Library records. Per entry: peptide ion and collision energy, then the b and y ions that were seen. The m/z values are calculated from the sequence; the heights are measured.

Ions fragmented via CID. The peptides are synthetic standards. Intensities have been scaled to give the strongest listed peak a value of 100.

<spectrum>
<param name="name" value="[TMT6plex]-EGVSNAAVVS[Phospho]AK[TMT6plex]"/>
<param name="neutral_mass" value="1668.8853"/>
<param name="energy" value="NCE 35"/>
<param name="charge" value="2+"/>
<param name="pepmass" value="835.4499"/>
<mz>1056.589 957.520 858.452 787.415 614.311 515.303 447.313 376.276</mz>
<ab>1 2 1 100 1 1 2 2</ab>
<ann>"b9" "b8" "b7" "b6" "y3" "b3" "y2" "y1"</ann>
</spectrum>

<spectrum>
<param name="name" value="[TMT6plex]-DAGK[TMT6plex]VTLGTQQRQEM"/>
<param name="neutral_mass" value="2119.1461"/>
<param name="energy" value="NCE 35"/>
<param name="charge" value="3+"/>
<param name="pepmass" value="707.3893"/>
<mz>1290.647 1191.579 1143.714 1090.531 977.447 929.582 921.534 920.425 888.485 857.504 852.967 830.514 824.456 819.378 779.454 715.424 691.319 651.395 645.827 600.871 572.361 563.261 545.769 515.818 473.256 465.295 416.234 415.760 346.163 345.197</mz>
<ab>5 14 2 12 37 5 5 9 100 14 18 5 4 7 33 23 11 19 4 33 82 26 5 49 2 30 12 18 4 26</ab>
<ann>"y11" "y10" "b7" "y9" "y8" "b5" "b13²⁺" "y7" "y14²⁺" "b12²⁺" "y13²⁺" "b4" "y12²⁺" "y6" "b11²⁺" "b10²⁺" "y5" "b9²⁺" "y11²⁺" "b8²⁺" "b7²⁺" "y4" "y9²⁺" "b6²⁺" "b3" "b5²⁺" "b2" "b4²⁺" "y5²⁺" "b1"</ann>
</spectrum>

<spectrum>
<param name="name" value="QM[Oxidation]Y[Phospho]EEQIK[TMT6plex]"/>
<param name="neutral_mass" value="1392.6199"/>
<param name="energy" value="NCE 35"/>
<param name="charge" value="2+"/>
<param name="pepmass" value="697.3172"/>
<mz>1118.533 1018.359 905.275 875.504 777.216 746.461 648.174 633.288 617.418 559.770 489.360 438.255 376.276</mz>
<ab>4 6 2 5 2 11 12 5 21 2 36 1 100</ab>
<ann>"y6" "b7" "b6" "y5" "b5" "y4" "b4" "y7²⁺" "y3" "y6²⁺" "y2" "y5²⁺" "y1"</ann>
</spectrum>

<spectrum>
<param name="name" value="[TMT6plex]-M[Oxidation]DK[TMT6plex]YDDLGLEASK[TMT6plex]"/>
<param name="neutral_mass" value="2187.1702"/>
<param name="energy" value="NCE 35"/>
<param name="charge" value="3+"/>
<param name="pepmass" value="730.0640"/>
<mz>1242.608 1176.631 1061.604 946.577 906.493 863.442 849.490 833.493 827.924 776.472 763.402 706.860 678.349 670.351 663.387 621.807 564.294 534.345 506.781 492.233 463.308 425.249 377.206 376.276</mz>
<ab>2 1 40 70 17 26 57 24 59 12 34 2 20 1 41 100 67 46 3 11 25 1 3 14</ab>
<ann>"b6" "y9" "y8" "y7" "y12²⁺" "b11²⁺" "b3" "y6" "b10²⁺" "y5" "b9²⁺" "b8²⁺" "b7²⁺" "y10²⁺" "y4" "b6²⁺" "b5²⁺" "y3" "b4²⁺" "b2" "y2" "b3²⁺" "b1" "y1"</ann>
</spectrum>